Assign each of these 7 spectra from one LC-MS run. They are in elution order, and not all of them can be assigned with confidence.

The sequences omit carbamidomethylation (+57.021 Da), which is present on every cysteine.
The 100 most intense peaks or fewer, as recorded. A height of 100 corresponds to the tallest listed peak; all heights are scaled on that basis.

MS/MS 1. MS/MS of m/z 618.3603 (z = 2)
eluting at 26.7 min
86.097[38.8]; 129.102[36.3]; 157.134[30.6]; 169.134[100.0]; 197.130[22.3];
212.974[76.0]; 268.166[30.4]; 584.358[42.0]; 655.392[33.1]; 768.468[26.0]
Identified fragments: 584.36 -> y5; 655.39 -> y6 +A; 768.47 -> y7 +L; 129.10 -> y1-H2O; 268.17 -> int APV; 86.10 -> immonium L/I
Assignment: EAPVALASPPRK, 90%
PTMs: none; Order not shown by the fragments: E1-A5, S8-K12

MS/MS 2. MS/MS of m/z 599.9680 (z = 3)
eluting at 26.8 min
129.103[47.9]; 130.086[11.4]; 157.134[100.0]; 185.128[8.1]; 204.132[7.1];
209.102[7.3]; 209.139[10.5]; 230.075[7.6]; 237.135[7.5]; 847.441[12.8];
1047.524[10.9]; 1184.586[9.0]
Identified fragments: 204.13 -> y2 +GK; 847.44 -> y7; 1047.52 -> y9 +AE; 1184.59 -> y10 +H; 185.13 -> b2 +AI; 129.10 -> y1-H2O; 130.09 -> y1-NH3; 157.13 -> a2; 209.10 -> int HA; 209.14 -> int VH-CO; 230.08 -> int DN; 237.14 -> int VH
Assignment: AIDNTVHAEPRENFGK, 90%
PTMs: none; Order not shown by the fragments: A1-I2, D3-V6, A8-E9, P10-F14, G15-K16

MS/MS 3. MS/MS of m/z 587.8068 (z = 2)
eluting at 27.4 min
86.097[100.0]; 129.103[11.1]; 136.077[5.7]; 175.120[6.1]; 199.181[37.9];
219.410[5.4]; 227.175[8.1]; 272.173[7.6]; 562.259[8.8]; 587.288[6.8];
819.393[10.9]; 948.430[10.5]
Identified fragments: 175.12 -> y1 +R; 562.26 -> y5; 819.39 -> y8 +SGI; 948.43 -> y9 +E; 227.18 -> b2 +II; 199.18 -> a2; 86.10 -> immonium L/I
Assignment: IIESGISGENR, 90%
PTMs: none; Order not shown by the fragments: S4-I6, S7-N10

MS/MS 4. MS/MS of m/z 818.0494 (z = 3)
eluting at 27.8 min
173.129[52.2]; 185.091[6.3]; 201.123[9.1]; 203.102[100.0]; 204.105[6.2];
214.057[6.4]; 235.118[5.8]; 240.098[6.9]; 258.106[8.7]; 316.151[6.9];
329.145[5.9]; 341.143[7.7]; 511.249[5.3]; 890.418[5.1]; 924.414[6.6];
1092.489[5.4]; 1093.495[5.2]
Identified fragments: 203.10 -> y2 +PS; 924.41 -> y9; 201.12 -> b2 +TV; 316.15 -> b3 +D; 185.09 -> y2-H2O; 329.15 -> y4-H2O; 511.25 -> b6-H2O; 173.13 -> a2; 235.12 -> int PH; 258.11 -> int DAA; 204.11 -> y2 13C
Assignment: TVDAAAATSSTGAQQPAPHSQQGSPS, 60%

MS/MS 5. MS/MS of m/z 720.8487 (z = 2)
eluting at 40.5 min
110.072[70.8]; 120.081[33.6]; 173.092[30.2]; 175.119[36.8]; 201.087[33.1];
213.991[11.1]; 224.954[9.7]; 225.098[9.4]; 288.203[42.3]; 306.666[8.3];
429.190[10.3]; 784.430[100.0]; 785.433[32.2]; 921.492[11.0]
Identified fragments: 175.12 -> y1 +R; 288.20 -> y2 +I; 784.43 -> y7; 921.49 -> y8 +H; 201.09 -> b2 +AE; 173.09 -> a2; 110.07 -> immonium H; 120.08 -> immonium F; 785.43 -> y7 13C
Assignment: AEFGDHPNVGEIR, 90%
PTMs: none; Order not shown by the fragments: A1-E2, F3-D5, P7-E11

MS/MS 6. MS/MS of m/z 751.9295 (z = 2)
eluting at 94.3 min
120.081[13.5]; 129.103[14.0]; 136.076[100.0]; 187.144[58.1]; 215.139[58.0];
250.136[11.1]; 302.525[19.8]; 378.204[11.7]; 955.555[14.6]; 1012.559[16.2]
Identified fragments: 955.56 -> y9; 1012.56 -> y10 +G; 215.14 -> b2 +TL; 378.20 -> b3 +Y; 129.10 -> y1-H2O; 187.14 -> a2; 136.08 -> immonium Y
Assignment: TLYLGPDELLVAAK, 90%
PTMs: none; Order not shown by the fragments: T1-L2, P6-K14

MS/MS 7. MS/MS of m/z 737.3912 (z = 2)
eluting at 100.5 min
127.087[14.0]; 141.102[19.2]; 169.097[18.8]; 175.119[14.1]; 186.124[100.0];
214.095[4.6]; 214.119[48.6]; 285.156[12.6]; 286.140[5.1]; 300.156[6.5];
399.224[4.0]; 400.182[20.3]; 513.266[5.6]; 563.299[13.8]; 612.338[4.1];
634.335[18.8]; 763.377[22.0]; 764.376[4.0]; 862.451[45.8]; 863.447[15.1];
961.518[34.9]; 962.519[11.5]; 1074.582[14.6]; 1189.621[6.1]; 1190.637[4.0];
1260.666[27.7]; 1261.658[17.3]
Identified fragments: 175.12 -> y1 +R; 563.30 -> y5; 634.34 -> y6 +A; 763.38 -> y7 +E; 862.45 -> y8 +V; 961.52 -> y9 +V; 1074.58 -> y10 +L; 1189.62 -> y11 +D; 1260.67 -> y12 +A; 214.12 -> b2 +NV; 285.16 -> b3 +A; 400.18 -> b4 +D; 513.27 -> b5 +L; 612.34 -> b6 +V; 186.12 -> a2; 286.14 -> int VAD; 300.16 -> int ADL; 399.22 -> int VADL; 764.38 -> y7 13C; 863.45 -> y8 13C; 962.52 -> y9 13C
Assignment: NVADLVVEAGLMSR, 99%
PTMs: none; Order not shown by the fragments: N1-V2, G10-S13

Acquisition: Sample organism: Microbacterium sp. LEw-1055. Experimental condition: strain: Viu22. The enzyme used for digestion was trypsin. The data come from Q Exactive HF.